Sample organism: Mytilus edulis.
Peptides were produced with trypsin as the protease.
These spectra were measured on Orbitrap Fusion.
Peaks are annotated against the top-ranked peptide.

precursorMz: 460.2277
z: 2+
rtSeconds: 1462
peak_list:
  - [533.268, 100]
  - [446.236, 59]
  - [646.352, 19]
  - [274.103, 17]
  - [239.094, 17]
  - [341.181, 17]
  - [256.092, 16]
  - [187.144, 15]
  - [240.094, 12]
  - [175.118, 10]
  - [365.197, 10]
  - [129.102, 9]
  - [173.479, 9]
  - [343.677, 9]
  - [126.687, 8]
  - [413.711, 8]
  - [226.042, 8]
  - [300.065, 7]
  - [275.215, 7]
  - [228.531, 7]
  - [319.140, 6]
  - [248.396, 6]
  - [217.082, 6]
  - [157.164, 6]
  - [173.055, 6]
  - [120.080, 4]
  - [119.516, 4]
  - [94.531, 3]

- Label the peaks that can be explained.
  533.268 y5, 446.236 y4, 646.352 y6, 274.103 b3, 256.092 b3-H2O, 175.118 y1, 365.197 y7-H2O^2, 217.082 int. DT, 173.055 b2

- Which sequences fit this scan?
  GDTLSPSSR
Match confidence: 99%

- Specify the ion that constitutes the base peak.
  m/z 533.268 corresponds to y5, i.e. the last 5 residues (SPSSR), charge 1+.

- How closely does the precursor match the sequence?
  Calculation gives m/z 460.2276, hence an error of +0.2 ppm.